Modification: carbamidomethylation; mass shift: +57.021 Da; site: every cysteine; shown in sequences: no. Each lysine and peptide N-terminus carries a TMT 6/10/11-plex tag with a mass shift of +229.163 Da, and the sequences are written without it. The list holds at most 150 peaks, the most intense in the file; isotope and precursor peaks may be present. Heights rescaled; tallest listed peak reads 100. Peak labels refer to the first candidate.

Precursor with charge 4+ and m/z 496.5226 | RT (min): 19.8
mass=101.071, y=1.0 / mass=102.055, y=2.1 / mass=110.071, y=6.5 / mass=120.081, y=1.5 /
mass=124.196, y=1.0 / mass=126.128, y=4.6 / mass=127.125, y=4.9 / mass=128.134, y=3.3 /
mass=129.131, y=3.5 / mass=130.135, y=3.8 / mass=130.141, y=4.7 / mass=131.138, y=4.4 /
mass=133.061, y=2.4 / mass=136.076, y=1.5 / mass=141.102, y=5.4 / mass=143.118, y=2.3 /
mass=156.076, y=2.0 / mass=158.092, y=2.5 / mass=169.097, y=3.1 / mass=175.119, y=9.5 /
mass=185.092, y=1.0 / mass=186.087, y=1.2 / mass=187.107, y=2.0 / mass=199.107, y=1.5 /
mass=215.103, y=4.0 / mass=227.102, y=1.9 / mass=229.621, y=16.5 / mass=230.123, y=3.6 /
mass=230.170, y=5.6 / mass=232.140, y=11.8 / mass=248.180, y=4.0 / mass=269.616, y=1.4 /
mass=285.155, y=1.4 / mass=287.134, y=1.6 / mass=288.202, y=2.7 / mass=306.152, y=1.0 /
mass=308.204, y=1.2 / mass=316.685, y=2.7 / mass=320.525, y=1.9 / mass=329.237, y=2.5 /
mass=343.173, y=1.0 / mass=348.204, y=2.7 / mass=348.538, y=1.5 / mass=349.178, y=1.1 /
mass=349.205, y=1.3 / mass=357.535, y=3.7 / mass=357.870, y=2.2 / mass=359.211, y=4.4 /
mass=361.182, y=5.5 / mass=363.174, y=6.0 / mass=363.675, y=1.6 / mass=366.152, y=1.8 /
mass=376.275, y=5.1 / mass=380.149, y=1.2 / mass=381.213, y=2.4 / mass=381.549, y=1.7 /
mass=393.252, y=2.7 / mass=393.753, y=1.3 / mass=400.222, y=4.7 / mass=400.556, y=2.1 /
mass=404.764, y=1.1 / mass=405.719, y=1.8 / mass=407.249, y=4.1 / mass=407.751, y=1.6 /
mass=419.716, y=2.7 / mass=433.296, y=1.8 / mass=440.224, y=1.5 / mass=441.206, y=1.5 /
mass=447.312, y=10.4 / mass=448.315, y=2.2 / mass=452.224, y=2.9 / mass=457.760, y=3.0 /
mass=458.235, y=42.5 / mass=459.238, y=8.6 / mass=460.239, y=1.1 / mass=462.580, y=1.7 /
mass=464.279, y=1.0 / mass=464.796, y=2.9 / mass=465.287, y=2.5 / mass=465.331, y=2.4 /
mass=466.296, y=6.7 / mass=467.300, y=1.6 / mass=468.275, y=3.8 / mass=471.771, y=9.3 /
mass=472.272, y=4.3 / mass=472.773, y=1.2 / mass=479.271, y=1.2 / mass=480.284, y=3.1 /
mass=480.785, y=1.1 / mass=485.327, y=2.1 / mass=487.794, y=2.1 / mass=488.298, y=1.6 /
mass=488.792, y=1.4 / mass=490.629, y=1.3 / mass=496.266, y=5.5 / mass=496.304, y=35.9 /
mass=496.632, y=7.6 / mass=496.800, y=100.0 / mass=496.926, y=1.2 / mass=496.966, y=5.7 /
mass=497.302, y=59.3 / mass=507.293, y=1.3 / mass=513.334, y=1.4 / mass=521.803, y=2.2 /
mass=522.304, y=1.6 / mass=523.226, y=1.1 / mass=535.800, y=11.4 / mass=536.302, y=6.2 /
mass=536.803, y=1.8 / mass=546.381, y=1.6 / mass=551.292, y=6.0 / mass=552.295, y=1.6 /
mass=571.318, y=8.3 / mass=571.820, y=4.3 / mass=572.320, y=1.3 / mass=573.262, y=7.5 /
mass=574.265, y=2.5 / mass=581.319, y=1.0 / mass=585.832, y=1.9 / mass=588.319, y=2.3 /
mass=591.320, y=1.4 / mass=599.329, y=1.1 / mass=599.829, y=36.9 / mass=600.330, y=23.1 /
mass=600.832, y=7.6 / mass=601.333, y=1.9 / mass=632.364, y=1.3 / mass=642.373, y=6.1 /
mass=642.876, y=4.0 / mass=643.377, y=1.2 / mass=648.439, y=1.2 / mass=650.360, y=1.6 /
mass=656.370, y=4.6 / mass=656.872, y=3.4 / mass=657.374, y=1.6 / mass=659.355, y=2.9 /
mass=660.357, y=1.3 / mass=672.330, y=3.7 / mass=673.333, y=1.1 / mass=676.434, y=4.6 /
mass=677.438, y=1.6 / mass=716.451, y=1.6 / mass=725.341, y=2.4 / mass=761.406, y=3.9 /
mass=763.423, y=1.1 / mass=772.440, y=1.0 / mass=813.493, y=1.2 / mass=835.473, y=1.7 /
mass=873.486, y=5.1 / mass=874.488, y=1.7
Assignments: 175.119 y_1, 232.140 y_2, 361.182 y_3, 458.235 y_4, 229.621 y_4^2+, 573.262 y_5, 287.134 y_5^2+, 672.330 y_6, 329.237 b_1, 466.296 b_2, 676.434 b_4, 813.493 b_5, 407.249 b_5^2+, 471.771 b_6^2+, 535.800 b_7^2+, 357.535 b_7^3+, 571.318 b_8^2+, 381.213 b_8^3+, 599.829 b_9^2+, 400.222 b_9^3+, 656.370 b_10^2+, 763.423 b_12^2+, 158.092 y_1-NH3, 343.173 y_3-H2O, 440.224 y_4-H2O, 441.206 y_4-NH3, 591.320 b_9-NH3^2+, 648.439 a_4, 187.107 VD-CO internal, 199.107 PE-CO internal, 215.103 VD internal, 227.102 PE internal, 348.204 HPL internal, 101.071 Q immonium, 102.055 E immonium, 110.071 H immonium, 230.170 tag ion, 126.128 tag reporter, 127.125 tag reporter, 128.134 tag reporter, 129.131 tag reporter, 130.135 tag reporter, 130.141 tag reporter, 131.138 tag reporter, 230.123 y_4^2+ 13C, 349.205 HPL internal 13C, 357.870 b_7^3+ 13C, 381.549 b_8^3+ 13C, 400.556 b_9^3+ 13C, 407.751 b_5^2+ 13C, 459.238 y_4 13C, 460.239 y_4 13C2, 467.300 b_2 13C, 472.272 b_6^2+ 13C, 472.773 b_6^2+ 13C2, 536.302 b_7^2+ 13C, 536.803 b_7^2+ 13C2, 571.820 b_8^2+ 13C, 572.320 b_8^2+ 13C2, 574.265 y_5 13C, 600.330 b_9^2+ 13C, 600.832 b_9^2+ 13C2, 601.333 b_9^2+ 13C3, 656.872 b_10^2+ 13C, 657.374 b_10^2+ 13C2, 673.333 y_6 13C, 677.438 b_4 13C
Candidate: VHPLHEQAGIVDPEGR 99%
Mods: only the fixed ones | Precursor mass error: +3.8 ppm | Stretches of unproven order: P3-L4
Likely interfering peptide: HEDNLVVGYGR (3+, m/z 496.60): 452.224 y_4, 551.292 y_5, 650.360 y_6, 725.341 b_4

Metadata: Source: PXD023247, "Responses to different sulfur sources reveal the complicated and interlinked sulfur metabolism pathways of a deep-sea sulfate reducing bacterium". The biological source of the sample is Oceanidesulfovibrio marinus. Conditions of this sample: run type: fraction series; strain: CS1; material: cells. Protease for the digest: trypsin. Fragment spectra were generated by HCD and measured on Q Exactive Plus.